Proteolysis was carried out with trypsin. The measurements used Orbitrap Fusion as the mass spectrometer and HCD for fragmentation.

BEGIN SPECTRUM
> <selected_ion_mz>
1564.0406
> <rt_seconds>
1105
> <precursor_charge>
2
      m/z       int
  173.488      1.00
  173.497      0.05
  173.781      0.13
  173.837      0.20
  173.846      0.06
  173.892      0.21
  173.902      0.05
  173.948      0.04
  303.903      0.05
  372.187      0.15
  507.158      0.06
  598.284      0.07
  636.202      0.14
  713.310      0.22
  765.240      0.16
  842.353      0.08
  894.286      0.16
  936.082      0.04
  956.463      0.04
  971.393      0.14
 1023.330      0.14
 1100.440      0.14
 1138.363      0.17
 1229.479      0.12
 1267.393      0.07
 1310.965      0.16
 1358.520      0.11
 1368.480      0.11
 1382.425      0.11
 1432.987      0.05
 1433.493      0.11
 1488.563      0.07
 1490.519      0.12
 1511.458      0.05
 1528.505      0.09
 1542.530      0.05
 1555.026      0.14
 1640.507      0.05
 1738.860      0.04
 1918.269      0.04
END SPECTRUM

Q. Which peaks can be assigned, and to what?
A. 507.158 y4; 636.202 y5; 765.240 y6; 894.286 y7; 1023.330 y8; 1138.363 y9; 1267.393 y10; 1382.425 y11; 1511.458 y12; 1640.507 y13; 372.187 b3; 598.284 b5; 713.310 b6; 842.353 b7; 971.393 b8; 1100.440 b9; 1229.479 b10; 1358.520 b11; 1310.965 b21²⁺; 1368.480 b22²⁺; 1432.987 b23²⁺; 1490.519 b24²⁺; 1555.026 precursor-H2O²⁺; 1433.493 b23²⁺+i

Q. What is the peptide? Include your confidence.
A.
#1 KNEPEDEEEEEEEEDEDEEEEDEDE [almost certain]